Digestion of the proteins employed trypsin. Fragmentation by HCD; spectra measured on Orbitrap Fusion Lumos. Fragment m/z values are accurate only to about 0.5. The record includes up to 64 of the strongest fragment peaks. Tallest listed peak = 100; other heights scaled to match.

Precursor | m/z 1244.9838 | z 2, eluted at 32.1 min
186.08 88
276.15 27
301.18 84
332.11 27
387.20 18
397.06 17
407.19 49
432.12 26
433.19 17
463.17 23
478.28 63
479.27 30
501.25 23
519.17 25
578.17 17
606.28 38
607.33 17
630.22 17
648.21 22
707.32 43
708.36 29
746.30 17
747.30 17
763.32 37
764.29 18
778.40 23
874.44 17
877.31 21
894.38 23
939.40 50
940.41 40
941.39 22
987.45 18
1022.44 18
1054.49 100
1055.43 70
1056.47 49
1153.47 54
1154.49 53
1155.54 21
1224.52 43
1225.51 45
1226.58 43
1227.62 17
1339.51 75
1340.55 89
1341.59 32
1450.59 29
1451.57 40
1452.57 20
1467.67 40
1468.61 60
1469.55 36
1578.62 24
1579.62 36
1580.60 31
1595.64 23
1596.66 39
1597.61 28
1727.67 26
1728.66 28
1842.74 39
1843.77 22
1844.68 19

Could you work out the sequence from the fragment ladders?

Precursor m/z = 1244.9838, charge = 2+, neutral mass = 2487.953 Da.

The y series is read from the C-terminus and starts from water plus a proton (19.018):
y2 276.15: +257.13 = a gap that may be A + W, or E + K/Q, or R + T (this step gives no order)
y3 407.19: +131.04 = M
y4 478.28: +71.09 = A
y5 606.28: +128.00 = K/Q
y6 707.32: +101.04 = T
y7 778.40: +71.08 = A
y8 939.40: +161.00 = C(+58.01)
y9 1054.49: +115.09 = D
y10 1153.47: +98.98 = V
y11 1224.52: +71.05 = A
y12 1339.51: +114.99 = D
y13 1467.67: +128.16 = K/Q
y14 1595.64: +127.97 = K/Q
Gap between the last y ion and the whole peptide (MH+): 893.32 = a stretch of undetermined residues

Series: b; read from: N-terminus; start: a proton (1.007):
b2 186.08: +185.07 = a gap that may be A + N, or G + K/Q (this step gives no order)
b3 301.18: +115.10 = D
b4 432.12: +130.94 = M
b5 519.17: +87.05 = S
b6 648.21: +129.04 = E
b7 763.32: +115.11 = D
b8 894.38: +131.06 = M
b9 1022.44: +128.06 = K/Q

Sequence with mass gaps: {185.07}DMSEDM(K/Q)(K/Q)DAVDC(cm)AT(K/Q)AM{257.13}.

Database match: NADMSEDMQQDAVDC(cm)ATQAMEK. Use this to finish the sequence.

185.07 Da is NA, whose residues add up to 185.080.
257.13 Da is EK, whose residues add up to 257.138.
Its calculated mass is 2487.950 Da, and the precursor gives 2487.953.

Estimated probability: 99%
Marked peaks:
mz,ion
1054.49,y9
186.08,b2
301.18,b3
1339.51,y12
1055.43,y9 isotope
478.28,y4
1153.47,y10
939.40,y8
407.19,y3
1224.52,y11
707.32,y6
1467.67,y13
606.28,y5
763.32,b7
1450.59,y13-NH3
276.15,y2
432.12,b4
519.17,b5
1578.62,y14-NH3
501.25,b5-H2O
778.40,y7
894.38,b8
1595.64,y14
648.21,b6
877.31,b8-NH3
1022.44,b9
764.29,b7 isotope
607.33,y5 isotope
630.22,b6-H2O
746.30,b7-NH3